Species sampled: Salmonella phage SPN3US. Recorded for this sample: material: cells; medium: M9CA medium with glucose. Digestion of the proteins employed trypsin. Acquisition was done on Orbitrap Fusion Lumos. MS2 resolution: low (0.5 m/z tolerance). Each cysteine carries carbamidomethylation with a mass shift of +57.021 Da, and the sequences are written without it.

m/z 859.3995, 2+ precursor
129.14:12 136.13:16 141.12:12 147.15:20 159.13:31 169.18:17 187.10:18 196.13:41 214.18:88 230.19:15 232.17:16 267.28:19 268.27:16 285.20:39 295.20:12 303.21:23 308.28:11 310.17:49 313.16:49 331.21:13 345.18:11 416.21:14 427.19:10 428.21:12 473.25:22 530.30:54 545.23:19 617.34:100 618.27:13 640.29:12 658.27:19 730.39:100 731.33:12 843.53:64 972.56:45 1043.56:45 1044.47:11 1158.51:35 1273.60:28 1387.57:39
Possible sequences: {"GSSVNDDAEILSGYYK": 0.99}
Calculated mass: 1716.7843 Da
Explained intensity: 76%
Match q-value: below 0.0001
Protein: Putative virion structural protein 26 (SPN3US_0259, G5DF02)
Protein positions: 123-138
Organism: Salmonella phage
Residues the ladder does not order: G1-S3
What each peak is: y1 147.15, y2 310.17, y3 473.25, y4 530.30, y5 617.34, y6 730.39, y7 843.53, y8 972.56, y9 1043.56, y10 1158.51, y11 1273.60, y12 1387.57, b3 232.17, b4 331.21, y1-H2O 129.14, b3-H2O 214.18, b4-H2O 313.16, b5-H2O 427.19, b5-NH3 428.21, b7-NH3 658.27, a4 303.21, Imm-Y 136.13, y5 isotope 618.27, y6 isotope 731.33, y9 isotope 1044.47